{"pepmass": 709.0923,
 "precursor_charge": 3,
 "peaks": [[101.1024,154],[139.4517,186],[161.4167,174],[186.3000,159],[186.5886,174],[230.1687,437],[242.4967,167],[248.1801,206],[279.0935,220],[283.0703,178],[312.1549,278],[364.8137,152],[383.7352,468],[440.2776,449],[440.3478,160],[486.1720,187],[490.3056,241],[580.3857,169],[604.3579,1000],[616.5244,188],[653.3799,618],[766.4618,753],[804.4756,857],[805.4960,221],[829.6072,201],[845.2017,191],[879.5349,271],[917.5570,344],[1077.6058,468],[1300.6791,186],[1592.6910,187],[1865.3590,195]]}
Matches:
1. (+229.16)-GPTPAILESLISINNK(+229.16): fairly confident
Modifications: a TMT 6/10/11-plex tag on the N-terminus and a TMT 6/10/11-plex tag on K16 | Elemental formula: C90[13C]8H167N21[15N]2O28 | Mass error: -0.4 ppm | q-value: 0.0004 | From protein: Serine/threonine-protein kinase mTOR (Mtor, Q9JLN9) | Species: Mus musculus | Observed mass: 2124.255 Da | Order taken from the database: G1-A5, L7-L10, S12-I13, N14-K16
Matched peaks: 230.1687 = tag ion, 604.3579 = y3, 653.3799 = b5, 766.4618 = b6, 804.4756 = y5, 917.5570 = y6, 1077.6058 = b9-H2O

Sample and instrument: organism=Mus musculus. Sample conditions: material: brain myelin; mixed conditions: wild type and FA2H knockout at 6, 13 and 17 months. Digestion enzyme: trypsin. The mass spectrometer was LTQ Orbitrap Velos. Multiply charged fragments may be listed at their singly charged m/z, since the data were charge-deconvoluted.